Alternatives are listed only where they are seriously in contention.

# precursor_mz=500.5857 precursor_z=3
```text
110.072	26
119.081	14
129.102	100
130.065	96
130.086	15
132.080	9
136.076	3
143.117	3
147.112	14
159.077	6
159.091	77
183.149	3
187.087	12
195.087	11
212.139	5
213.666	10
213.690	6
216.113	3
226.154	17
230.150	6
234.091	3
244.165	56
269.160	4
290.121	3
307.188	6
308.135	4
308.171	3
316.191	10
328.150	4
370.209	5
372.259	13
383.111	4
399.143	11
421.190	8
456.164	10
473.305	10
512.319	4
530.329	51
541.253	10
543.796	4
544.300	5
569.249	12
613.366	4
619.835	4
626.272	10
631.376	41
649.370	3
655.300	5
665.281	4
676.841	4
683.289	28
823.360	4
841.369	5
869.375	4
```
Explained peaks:
* 147.112 = y1
* 244.165 = y2
* 372.259 = y3
* 473.305 = y4
* 530.329 = y5
* 631.376 = y6
* 316.191 = y6++
* 619.835 = y12++
* 399.143 = b3
* 456.164 = b4
* 569.249 = b5
* 626.272 = b6
* 683.289 = b7
* 869.375 = b8
* 129.102 = y1-H2O
* 130.086 = y1-NH3
* 226.154 = y2-H2O
* 512.319 = y5-H2O
* 613.366 = y6-H2O
* 307.188 = y6-H2O++
* 665.281 = b7-H2O
* 234.091 = a2
* 541.253 = a5
* 655.300 = a7
* 159.077 = internal-TG
* 195.087 = internal-HG
* 212.139 = internal-TK-H2O
* 230.150 = internal-TK
* 308.171 = internal-HGL
* 110.072 = imm(H)
* 159.091 = imm(W)
Best match: TC(cam)HGLGGWTGTKPK
Confidence: 99%
Alternatives: none in contention
Modifications: carbamidomethylation on C2; Elemental formula: C65H102N20O19S; Organism: Dreissena polymorpha; Stretches of unproven order: T1-C2

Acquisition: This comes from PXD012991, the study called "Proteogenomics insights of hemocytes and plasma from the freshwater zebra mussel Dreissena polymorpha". In terms of species, the sample is from Dreissena polymorpha. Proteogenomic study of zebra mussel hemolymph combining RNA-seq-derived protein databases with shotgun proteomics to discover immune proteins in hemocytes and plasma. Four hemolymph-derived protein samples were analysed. The protease used was trypsin. What were the spectra measured on? Q Exactive.